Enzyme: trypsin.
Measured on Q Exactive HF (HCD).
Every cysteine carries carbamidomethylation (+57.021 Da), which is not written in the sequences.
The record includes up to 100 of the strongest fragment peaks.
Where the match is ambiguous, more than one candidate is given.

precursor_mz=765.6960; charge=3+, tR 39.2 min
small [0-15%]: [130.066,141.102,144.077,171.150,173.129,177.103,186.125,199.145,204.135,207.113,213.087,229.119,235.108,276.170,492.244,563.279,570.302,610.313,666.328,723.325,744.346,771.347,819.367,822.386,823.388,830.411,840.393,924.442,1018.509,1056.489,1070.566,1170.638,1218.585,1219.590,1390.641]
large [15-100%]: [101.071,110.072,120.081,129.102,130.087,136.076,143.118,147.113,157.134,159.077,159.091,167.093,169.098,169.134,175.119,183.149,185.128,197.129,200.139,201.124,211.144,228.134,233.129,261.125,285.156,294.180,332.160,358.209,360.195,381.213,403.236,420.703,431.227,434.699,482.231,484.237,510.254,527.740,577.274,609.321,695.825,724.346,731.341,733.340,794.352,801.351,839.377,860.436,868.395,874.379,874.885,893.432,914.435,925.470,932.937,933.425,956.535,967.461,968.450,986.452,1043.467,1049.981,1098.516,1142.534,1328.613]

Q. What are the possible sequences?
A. {"VPYAVQGDHWVGFDDVESFK": "99%"}

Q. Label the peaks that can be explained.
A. 101.071 -> imm(Q) | 110.072 -> imm(H) | 120.081 -> imm(F) | 129.102 -> y1-H2O | 130.087 -> y1-NH3 | 136.076 -> imm(Y) | 147.113 -> y1 | 159.091 -> imm(W) | 169.134 -> a2 | 197.129 -> b2 | 200.139 -> int VQ-CO | 201.124 -> int VE-CO | 207.113 -> int YA-CO | 228.134 -> int VQ | 229.119 -> int VE | 233.129 -> int PY-CO | 235.108 -> int YA | 261.125 -> int PY | 276.170 -> y2-H2O | 285.156 -> int VQG | 294.180 -> y2 | 332.160 -> int PYA | 360.195 -> b3 | 381.213 -> y3 | 403.236 -> a4 | 431.227 -> b4 | 484.237 -> b9^2+ | 492.244 -> y4-H2O | 510.254 -> y4 | 577.274 -> b10^2+ | 609.321 -> y5 | 724.346 -> y6 | 733.340 -> y12^2+ | 819.367 -> y14^2+ | 830.411 -> b8 | 839.377 -> y7 | 874.379 -> y15-H2O^2+ | 874.885 -> y15-NH3^2+ | 932.937 -> y16^2+ | 967.461 -> b9 | 968.450 -> y17^2+ | 986.452 -> y8 | 1043.467 -> y9 | 1049.981 -> y18^2+ | 1098.516 -> y19^2+ | 1142.534 -> y10 | 1328.613 -> y11

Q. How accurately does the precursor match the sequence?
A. Compared with the calculated m/z (765.6954), the error amounts to +0.8 ppm.

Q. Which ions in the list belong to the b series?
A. b2, b3, b4, b8, b9 and b10.

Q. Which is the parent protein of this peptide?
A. Chitotriosidase-1 (CHIT1, F7AJP3), residues 322 to 341 (shared; other genes: 1).